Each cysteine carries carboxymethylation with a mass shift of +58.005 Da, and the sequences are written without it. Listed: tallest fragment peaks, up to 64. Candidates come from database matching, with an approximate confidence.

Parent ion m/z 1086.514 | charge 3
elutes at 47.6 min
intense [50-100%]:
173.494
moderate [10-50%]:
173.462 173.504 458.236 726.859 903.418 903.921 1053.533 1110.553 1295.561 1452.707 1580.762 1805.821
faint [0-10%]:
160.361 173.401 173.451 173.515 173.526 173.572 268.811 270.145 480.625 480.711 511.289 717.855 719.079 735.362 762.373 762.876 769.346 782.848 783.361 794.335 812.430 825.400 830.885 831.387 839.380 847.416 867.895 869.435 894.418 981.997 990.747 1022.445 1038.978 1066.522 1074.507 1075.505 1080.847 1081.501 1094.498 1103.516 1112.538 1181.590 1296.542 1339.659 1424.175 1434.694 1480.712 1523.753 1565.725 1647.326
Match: GPSGP(+15.99)P(+15.99)GP(+15.99)DGNKGEP(+15.99)GVLGAP(+15.99)GTAGPSGPSGLPGER - speculative or GP(+15.99)SGP(+15.99)P(+15.99)GPDGNKGEP(+15.99)GVLGAP(+15.99)GTAGPSGPSGLPGER - speculative or GP(+15.99)SGPP(+15.99)GP(+15.99)DGNKGEP(+15.99)GVLGAP(+15.99)GTAGPSGPSGLPGER - speculative
Same sequence; the site is what is uncertain.
Precursor neutral mass: 3256.520 Da
Interpreted peaks (first sequence): {"458.236": "y4", "812.430": "y8", "869.435": "y9", "1053.533": "y11", "1110.553": "y12", "1181.590": "y13", "1339.659": "y15", "1452.707": "y16", "726.859": "y16^2", "1523.753": "y17", "762.373": "y17^2", "1580.762": "y18", "847.416": "y19^2", "981.997": "y22^2", "1295.561": "b14", "782.848": "b17^2", "839.380": "b18^2", "867.895": "b19^2", "1805.821": "b20", "903.418": "b20^2", "1038.978": "b23^2", "1074.507": "b24^2", "1434.694": "y16-H2O", "717.855": "y16-H2O^2", "1066.522": "y24-NH3^2", "830.885": "b18-NH3^2", "894.418": "b20-H2O^2", "1094.498": "b25-NH3^2", "1080.847": "prec-NH3^3", "270.145": "internal P(+15.99)GV", "511.289": "internal P(+15.99)GVLGA", "762.876": "y17^2+i", "831.387": "b18-NH3^2+i", "903.921": "b20^2+i"}

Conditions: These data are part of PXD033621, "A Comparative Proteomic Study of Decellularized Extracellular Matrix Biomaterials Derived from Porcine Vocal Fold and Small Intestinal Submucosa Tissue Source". Sampled organism(s): Sus scrofa. Sample conditions: material: vocal fold; treatment: native (not decellularized). Digested with trypsin. The peptides were measured on Orbitrap Fusion.